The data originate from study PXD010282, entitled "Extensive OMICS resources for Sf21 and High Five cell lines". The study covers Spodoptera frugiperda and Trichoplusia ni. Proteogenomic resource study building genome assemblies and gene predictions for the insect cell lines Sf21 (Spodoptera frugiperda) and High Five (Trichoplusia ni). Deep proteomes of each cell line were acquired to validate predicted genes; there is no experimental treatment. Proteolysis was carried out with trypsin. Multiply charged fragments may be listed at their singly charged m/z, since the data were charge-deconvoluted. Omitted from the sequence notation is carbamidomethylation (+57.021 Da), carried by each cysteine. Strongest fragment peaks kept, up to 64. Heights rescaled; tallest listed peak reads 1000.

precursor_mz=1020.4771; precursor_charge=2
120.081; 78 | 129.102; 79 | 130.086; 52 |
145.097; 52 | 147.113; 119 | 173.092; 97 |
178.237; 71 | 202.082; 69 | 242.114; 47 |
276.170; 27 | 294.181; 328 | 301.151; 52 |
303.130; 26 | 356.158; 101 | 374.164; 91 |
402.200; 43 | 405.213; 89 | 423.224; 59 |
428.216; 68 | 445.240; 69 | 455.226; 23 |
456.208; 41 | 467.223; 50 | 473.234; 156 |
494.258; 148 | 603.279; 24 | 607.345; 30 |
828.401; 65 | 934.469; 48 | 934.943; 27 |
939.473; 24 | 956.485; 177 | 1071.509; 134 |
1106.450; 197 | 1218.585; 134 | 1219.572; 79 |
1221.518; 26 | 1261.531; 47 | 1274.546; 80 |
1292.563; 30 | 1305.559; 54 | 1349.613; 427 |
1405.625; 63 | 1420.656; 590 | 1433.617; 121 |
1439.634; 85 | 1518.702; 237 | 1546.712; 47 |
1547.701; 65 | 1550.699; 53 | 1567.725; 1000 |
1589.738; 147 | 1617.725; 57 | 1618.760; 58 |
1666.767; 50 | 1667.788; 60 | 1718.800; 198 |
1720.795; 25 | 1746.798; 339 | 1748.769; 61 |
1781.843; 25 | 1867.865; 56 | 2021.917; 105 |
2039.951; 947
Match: ATSNVFAMFDQAQIAEFK with a sodium ion in place of a proton (+21.982 Da) (unlocalised)
Reliability: 90%
Organism: Spodoptera frugiperda
Fragment ions:
1567.73: y_13
2039.95: p
1420.66: y_12
1349.61: y_11
1746.80: b_16
294.18: y_2
1518.70: a_14
1106.45: b_10
473.23: b_5
494.26: y_4
1589.74: a_15
1218.59: y_10
1071.51: y_9
1433.62: b_13
147.11: y_1
356.16: b_4-H2O
173.09: b_2
374.16: b_4
405.21: y_3-H2O
129.10: y_1-H2O
120.08: imm(F)
202.08: SN internal
445.24: a_5
1405.63: a_13
423.22: y_3
1617.73: b_15
1867.87: y_16
1305.56: b_12
1550.70: y_13-NH3
301.15: SNV internal
145.10: a_2
130.09: y_1-NH3
1666.77: y_14
242.11: b_3-H2O
1546.71: b_14
402.20: TSNV internal
456.21: b_5-NH3
607.35: y_5
276.17: y_2-H2O
303.13: TSN internal
603.28: b_6-NH3
455.23: b_5-H2O